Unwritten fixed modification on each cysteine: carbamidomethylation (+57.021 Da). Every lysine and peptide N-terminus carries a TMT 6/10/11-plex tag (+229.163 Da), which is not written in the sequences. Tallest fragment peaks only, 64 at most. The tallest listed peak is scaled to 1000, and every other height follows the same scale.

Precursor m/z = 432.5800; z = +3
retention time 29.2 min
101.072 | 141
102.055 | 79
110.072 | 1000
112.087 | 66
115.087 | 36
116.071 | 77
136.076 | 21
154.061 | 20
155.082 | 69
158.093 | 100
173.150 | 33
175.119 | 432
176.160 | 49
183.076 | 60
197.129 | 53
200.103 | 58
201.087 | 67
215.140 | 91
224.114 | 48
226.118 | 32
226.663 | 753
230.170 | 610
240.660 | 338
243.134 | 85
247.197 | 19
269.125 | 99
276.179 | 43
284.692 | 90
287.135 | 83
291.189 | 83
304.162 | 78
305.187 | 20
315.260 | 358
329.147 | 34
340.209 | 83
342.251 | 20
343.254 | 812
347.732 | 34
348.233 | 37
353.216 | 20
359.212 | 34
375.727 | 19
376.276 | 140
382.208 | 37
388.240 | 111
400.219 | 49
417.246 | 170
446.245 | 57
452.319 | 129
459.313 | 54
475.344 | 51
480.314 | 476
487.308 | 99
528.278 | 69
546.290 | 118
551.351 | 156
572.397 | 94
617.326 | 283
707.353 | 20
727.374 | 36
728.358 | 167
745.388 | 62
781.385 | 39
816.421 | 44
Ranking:
#1 LHAQAELER | probable
PTMs: only the fixed ones
Chemical formula: C53[13C]4H95N16[15N]O17
Share of listed intensity explained: 73%
Residues the ladder does not order: none
Marked peaks:
101.072 → Q immonium
102.055 → E immonium
110.072 → H immonium
112.087 → R-NH3 immonium
158.093 → y(1)-NH3
175.119 → y(1)
183.076 → internal AE-H2O
200.103 → internal AQ
201.087 → internal AE
215.140 → internal EL-CO
230.170 → tag ion
240.660 → b(2) 2+
243.134 → internal EL
276.179 → b(3) 2+
287.135 → y(2)-NH3
304.162 → y(2)
315.260 → a(1)
329.147 → internal QAE
340.209 → b(4) 2+
343.254 → b(1)
375.727 → b(5) 2+
400.219 → y(3)-NH3
417.246 → y(3)
452.319 → a(2)
480.314 → b(2)
528.278 → y(4)-H2O
546.290 → y(4)
551.351 → b(3)
617.326 → y(5)
727.374 → y(6)-H2O
728.358 → y(6)-NH3
745.388 → y(6)
816.421 → y(7)

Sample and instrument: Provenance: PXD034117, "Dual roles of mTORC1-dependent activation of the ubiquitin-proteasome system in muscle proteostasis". The sample originates from Mus musculus. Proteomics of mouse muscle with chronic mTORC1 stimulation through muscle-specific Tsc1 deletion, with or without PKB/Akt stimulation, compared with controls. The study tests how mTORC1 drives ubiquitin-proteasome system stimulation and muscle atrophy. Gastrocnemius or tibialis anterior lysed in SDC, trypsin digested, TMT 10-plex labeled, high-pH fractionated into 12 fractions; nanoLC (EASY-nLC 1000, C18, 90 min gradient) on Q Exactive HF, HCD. Conditions of this sample: material: skeletal muscle. The peptides result from digestion with trypsin. Tandem mass spectra were obtained on Q Exactive HF.